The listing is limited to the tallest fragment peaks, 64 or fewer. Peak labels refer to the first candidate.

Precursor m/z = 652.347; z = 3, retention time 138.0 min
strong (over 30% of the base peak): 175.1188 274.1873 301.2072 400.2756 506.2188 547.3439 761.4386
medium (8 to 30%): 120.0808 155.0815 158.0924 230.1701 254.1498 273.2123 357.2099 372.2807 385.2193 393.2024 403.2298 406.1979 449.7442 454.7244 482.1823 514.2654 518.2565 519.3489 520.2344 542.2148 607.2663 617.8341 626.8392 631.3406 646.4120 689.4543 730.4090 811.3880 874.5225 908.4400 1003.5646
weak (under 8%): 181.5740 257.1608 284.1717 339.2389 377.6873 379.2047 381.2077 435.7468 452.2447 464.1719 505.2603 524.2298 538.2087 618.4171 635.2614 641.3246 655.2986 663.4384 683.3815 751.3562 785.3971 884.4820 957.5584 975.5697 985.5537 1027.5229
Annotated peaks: 547.3439 is b3+ | 274.1873 is y2+ | 400.2756 is b2+ | 175.1188 is y1+ | 301.2072 is b1+ | 385.2193 is y3-H2O+ | 646.4120 is b4+ | 230.1701 is intact tag | 403.2298 is y3+ | 631.3406 is y5+ | 518.2565 is y4+ | 372.2807 is a2+ | 519.3489 is a3+ | 273.2123 is a1+ | 120.0808 is imm F | 730.4090 is y6+ | 158.0924 is y1-NH3+ | 618.4171 is a4+ | 257.1608 is y2-NH3+ | 1027.5229 is b7+ | 785.3971 is b5+
Match: [TMT6plex]-AVFVDLEPTVIDEVR with an aluminium ion in place of three protons (+23.958 Da); the site is not settled (0.90)

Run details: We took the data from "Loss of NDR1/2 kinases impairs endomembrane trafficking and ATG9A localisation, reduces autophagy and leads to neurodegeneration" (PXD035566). The sample under study is from Mus musculus. Recorded for this sample: strain: C57BL/6J background; material: hippocampus; time: postnatal day 20; extract: total proteome (phospho-enrichment flow-through), high-pH reversed-phase fraction; tmt mix: 5 control and 5 Ndr1/2 double knockout hippocampi; fraction: high-pH fraction 4. Digested with trypsin. Instrument: Orbitrap Eclipse, HCD.